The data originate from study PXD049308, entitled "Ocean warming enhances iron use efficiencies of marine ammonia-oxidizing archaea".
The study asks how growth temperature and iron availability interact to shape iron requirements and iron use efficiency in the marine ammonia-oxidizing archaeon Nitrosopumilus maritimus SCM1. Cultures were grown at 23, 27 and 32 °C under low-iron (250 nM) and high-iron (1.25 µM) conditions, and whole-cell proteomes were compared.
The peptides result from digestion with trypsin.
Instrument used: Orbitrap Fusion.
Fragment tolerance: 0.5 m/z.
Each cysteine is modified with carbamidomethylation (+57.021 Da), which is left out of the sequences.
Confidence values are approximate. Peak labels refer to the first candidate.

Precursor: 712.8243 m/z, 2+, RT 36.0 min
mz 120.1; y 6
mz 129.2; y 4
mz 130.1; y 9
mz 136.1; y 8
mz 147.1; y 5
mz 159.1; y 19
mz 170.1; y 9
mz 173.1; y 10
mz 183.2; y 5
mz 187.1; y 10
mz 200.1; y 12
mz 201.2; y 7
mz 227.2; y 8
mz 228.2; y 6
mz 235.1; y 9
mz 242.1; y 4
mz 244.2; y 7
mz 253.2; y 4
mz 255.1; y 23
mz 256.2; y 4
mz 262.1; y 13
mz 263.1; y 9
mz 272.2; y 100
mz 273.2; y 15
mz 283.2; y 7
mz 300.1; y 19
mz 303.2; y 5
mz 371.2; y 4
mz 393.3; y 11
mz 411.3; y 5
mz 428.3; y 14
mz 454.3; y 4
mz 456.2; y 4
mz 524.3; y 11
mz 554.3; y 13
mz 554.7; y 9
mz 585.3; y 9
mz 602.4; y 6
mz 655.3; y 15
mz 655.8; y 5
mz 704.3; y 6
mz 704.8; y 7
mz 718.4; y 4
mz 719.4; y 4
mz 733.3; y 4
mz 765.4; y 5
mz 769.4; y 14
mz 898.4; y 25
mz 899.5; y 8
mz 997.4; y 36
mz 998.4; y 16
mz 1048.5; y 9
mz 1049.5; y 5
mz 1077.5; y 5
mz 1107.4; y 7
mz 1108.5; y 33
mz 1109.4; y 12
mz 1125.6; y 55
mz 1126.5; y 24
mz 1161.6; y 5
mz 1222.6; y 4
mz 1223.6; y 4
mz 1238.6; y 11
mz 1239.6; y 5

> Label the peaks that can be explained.
272.2  a2
1125.6  y9
997.4  y8
1108.5  y9-NH3
898.4  y7
1126.5  y9 isotope
300.1  b2
998.4  y8 isotope
655.3  y5
428.3  b3
769.4  y6
554.3  y9-H2O++
262.1  y2
1109.4  y9-NH3 isotope
1238.6  y10
393.3  y3
524.3  y4
130.1  y1-NH3
899.5  y7 isotope
244.2  y2-H2O
283.2  b2-NH3
1107.4  y9-H2O
147.1  y1
411.3  b3-NH3
1239.6  y10 isotope
129.2  y1-H2O

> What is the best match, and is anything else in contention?
WIQVENMMMDK (0.99)

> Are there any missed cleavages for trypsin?
The peptide contains none.

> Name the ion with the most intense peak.
m/z 272.2 is identified as a2, representing the first 2 residues (WI), charge 1+, minus CO.

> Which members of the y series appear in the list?
y1, y2, y3, y4, y5, y6, y7, y8, y9 and y10.